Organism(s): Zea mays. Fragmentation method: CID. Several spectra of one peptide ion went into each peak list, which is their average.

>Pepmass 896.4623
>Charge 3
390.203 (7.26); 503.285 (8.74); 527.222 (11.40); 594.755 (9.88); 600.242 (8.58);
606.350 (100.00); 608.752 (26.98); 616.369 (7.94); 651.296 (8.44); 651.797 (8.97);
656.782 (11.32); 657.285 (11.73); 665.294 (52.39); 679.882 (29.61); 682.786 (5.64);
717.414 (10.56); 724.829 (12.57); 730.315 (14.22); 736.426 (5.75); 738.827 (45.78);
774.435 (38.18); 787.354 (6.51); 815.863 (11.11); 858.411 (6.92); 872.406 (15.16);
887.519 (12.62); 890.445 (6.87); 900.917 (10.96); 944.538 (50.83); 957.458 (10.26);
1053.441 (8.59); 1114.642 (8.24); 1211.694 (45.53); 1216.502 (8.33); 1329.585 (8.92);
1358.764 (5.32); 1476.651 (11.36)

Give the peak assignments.
606.350 → y13++
665.294 → b12++
944.538 → y10
738.827 → b13++
1211.694 → y13
774.435 → y8
679.882 → y14++
608.752 → b11++
872.406 → b16++
730.315 → b13-NH3++
887.519 → y9
657.285 → b12-NH3++ 13C
527.222 → b10++
1476.651 → b13
656.782 → b12-NH3++
815.863 → b15++
900.917 → b17++
717.414 → y7
957.458 → b18++
1329.585 → b12
503.285 → y5
1053.441 → b10
600.242 → b11-NH3++
1216.502 → b11
1114.642 → y12
616.369 → y6
390.203 → y4
890.445 → p-H2O+++
787.354 → b14++
736.426 → y15++
1358.764 → y14

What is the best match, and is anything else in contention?
IGHSNQGNNMYLFPGIGLGTLLSGAR
P(correct): 0.99

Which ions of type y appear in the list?
y4, y5, y6, y7, y8, y9, y10, y12, y13, y14 and y15.

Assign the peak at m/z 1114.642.
m/z 1114.642: y12, the last 12 residues (GIGLGTLLSGAR), charge 1+.